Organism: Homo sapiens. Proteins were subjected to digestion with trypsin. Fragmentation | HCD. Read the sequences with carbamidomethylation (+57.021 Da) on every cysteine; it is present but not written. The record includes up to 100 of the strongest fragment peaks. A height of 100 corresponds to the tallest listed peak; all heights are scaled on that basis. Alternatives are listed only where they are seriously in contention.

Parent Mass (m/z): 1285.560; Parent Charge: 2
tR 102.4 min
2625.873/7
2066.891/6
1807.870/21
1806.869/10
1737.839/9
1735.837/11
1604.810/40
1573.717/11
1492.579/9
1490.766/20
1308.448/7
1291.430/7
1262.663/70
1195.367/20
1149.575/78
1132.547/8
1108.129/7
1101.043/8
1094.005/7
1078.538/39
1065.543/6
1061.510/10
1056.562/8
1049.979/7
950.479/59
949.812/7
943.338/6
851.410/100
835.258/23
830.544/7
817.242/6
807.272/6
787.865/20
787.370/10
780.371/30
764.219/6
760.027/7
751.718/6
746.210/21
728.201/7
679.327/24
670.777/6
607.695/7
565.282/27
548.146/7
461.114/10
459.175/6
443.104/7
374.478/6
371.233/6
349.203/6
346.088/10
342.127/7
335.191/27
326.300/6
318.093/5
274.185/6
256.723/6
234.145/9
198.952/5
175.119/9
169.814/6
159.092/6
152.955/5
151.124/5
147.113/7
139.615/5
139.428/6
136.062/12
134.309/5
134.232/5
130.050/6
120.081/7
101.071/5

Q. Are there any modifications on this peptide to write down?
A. Yes, the peptide is modified: deamidation on N1.

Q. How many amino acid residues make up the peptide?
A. The peptide has 24 residues.

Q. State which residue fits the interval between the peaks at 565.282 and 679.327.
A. The step is 114.045; asparagine (N) has residue mass 114.043 and matches it.

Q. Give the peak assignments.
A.
147.113  y1
234.145  y2
335.191  y3
565.282  y5
679.327  y6
780.371  y7
851.410  y8
950.479  y9
1078.538  y10
1149.575  y11
1262.663  y12
1490.766  y14
1604.810  y15
1735.837  y16
1806.869  y17
346.088  b3
461.114  b4
548.146  b5
764.219  b7
835.258  b8
1195.367  b11
1308.448  b12
1492.579  b14
1061.510  y10-NH3
1132.547  y11-NH3
443.104  b4-H2O
746.210  b7-H2O
817.242  b8-H2O
1291.430  b12-NH3
318.093  a3
101.071  Q immonium
1807.870  y17+i

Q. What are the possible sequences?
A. N[Deamidated]DDDSSEAMNDILAQVATNTETSK
Chance of being right: 99%

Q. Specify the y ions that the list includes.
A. y1, y2, y3, y5, y6, y7, y8, y9, y10, y11, y12, y14, y15, y16 and y17.